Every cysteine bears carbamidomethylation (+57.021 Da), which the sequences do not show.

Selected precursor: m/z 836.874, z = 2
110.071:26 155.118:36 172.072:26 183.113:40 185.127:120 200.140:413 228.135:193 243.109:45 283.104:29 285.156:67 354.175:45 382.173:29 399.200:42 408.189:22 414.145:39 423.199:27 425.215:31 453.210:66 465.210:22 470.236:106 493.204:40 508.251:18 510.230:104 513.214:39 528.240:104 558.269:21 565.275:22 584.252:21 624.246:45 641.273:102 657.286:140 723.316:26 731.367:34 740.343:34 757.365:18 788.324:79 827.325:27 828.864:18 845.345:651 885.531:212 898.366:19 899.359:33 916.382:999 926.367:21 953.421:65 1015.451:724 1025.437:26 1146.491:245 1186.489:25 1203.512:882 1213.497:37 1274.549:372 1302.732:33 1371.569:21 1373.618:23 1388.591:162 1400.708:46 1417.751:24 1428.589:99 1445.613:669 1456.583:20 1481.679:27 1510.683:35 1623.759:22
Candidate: NIGNAGMVAGMENNDR(+10)
Assignment confidence: very strong
Modifications: a heavy SILAC label on R16
Share of listed intensity explained: 85%
Backbone bonds with an ion: 12 of 15
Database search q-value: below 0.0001
Taxon: Homo sapiens
Precursor neutral mass: 1671.733 Da
Residues the ladder does not order: N1-I2, N13-D15
Assigned peaks:
- GN internal, 172.072
- y1, 185.127
- a2, 200.140
- b2, 228.135
- GNA internal, 243.109
- b3, 285.156
- b4-NH3, 382.173
- b4, 399.200
- b5-NH3, 453.210
- b5, 470.236
- b6-NH3, 510.230
- y4, 528.240
- b7-NH3, 641.273
- y5, 657.286
- y14++, 723.316
- b8-NH3, 740.343
- b8, 757.365
- y6, 788.324
- y7, 845.345
- y8-H2O, 898.366
- y8-NH3, 899.359
- y8, 916.382
- y9, 1015.451
- y10, 1146.491
- y11-NH3, 1186.489
- y11, 1203.512
- y12, 1274.549
- y13-NH3, 1371.569
- y13, 1388.591
- y14-NH3, 1428.589
- y14, 1445.613

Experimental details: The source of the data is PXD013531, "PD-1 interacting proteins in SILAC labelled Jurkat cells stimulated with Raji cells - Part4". The origin of the sample is Homo sapiens. Conditions of this sample: strain: Jurkat T cells with heavy-labelled Raji B cells; material: PD-1-OST affinity-purified complexes from cell lysate; extract: Strep-Tactin affinity purification. The protease here was trypsin. Acquisition instrument: Orbitrap Fusion Lumos. Processing: isotope clusters collapsed and converted to charge 1; other peaks left as measured.